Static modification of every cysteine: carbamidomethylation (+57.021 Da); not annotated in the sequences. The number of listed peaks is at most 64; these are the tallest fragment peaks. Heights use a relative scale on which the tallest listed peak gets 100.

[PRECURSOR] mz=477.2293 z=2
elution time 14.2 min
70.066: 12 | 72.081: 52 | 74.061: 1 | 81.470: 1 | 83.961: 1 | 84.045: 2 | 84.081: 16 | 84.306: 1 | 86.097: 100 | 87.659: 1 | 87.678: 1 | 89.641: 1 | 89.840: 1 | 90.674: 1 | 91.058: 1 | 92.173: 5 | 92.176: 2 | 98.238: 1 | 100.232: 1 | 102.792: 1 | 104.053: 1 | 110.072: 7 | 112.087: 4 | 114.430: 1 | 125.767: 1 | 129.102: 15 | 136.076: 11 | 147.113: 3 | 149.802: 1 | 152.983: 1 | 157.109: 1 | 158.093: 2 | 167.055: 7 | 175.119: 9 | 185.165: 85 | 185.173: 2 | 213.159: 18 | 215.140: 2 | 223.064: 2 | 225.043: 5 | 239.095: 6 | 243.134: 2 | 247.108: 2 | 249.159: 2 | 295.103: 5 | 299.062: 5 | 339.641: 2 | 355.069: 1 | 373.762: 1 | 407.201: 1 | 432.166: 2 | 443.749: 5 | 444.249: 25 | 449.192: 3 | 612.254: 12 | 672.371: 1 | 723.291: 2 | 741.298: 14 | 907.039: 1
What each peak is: 72.081 is Imm-V, 84.045 is Imm-E-H2O, 86.097 is Imm-L/I, 112.087 is Imm-R-NH3, 136.076 is Imm-Y, 157.109 is y1-H2O, 158.093 is y1-NH3, 175.119 is y1, 185.165 is a2, 213.159 is b2, 215.140 is int. IE-CO, 243.134 is int. IE, 432.166 is y3-NH3, 449.192 is y3, 612.254 is y4, 723.291 is y5-H2O, 741.298 is y5
Candidate: VIEYNCR
Probability correct: 0.95
Modified residues: only the fixed ones
Elemental formula: C40H64N12O13S
Monoisotopic mass: 952.4437 Da
Share of listed intensity explained: 67%
Cleavages seen: 4 of 6
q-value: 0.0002
Protein match: Phosphoribosylamine--glycine ligase (purD, B6ENA9)
Neutral mass: 952.444 Da
Residues whose order the peaks leave open: V1-I2, N5-C6

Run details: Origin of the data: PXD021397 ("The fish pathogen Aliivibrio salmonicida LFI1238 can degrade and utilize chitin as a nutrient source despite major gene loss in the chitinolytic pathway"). The biological material was derived from Aliivibrio salmonicida LFI1238. Conditions of this sample: strain: LFI1238; medium: minimal medium with 1% beta-chitin as sole carbon source; time: mid-exponential phase. The peptides come from proteins digested with trypsin. Run on Q Exactive, fragmented with HCD.